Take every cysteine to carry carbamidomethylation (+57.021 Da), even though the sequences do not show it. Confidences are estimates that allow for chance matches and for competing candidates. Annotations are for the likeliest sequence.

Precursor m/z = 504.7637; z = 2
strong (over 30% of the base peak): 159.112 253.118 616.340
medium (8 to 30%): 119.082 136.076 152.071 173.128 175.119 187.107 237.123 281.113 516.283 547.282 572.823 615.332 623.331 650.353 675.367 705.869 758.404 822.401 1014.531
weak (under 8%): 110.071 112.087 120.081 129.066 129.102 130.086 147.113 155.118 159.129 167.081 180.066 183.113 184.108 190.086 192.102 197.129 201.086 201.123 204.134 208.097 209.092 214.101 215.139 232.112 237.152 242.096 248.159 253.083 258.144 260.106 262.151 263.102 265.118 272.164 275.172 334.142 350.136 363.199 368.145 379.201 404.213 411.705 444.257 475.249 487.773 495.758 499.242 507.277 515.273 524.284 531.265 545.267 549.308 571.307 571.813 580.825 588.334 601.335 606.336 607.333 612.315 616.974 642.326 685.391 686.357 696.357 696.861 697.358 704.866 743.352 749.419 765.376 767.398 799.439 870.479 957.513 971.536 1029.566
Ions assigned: 147.11 is y1, 248.16 is y2, 379.20 is y3, 549.31 is y5, 650.35 is y6, 749.42 is y7, 260.11 is b2, 129.10 is y1-H2O, 130.09 is y1-NH3, 242.10 is b2-H2O, 612.32 is b6-H2O, 743.35 is b7-H2O, 232.11 is a2, 495.76 is parent-H2O^2
Candidate sequences:
1. QMVTGLMTK (prob. 90%)
Mods: none
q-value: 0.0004
Precursor neutral mass: 1007.513 Da
Further peaks fit a co-eluting peptide: SVM[+15.9949]SLAEAGK/2 at m/z 504.75, with 187.11 is b2, 204.13 is y2, 275.17 is y3, 334.14 is b3, 404.21 is y4, 475.25 is y5, 588.33 is y6, 675.37 is y7, 822.40 is y8

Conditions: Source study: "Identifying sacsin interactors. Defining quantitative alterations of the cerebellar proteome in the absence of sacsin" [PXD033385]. Species listed for the study: Homo sapiens and Mus musculus. Experimental condition: strain: C57BL/6; material: cerebellum; genotype: wild type; extract: whole tissue lysate (8 M urea); method: Orbitrap Exploris 480. The protein sample was treated with trypsin for digestion. Fragment ions were generated by HCD.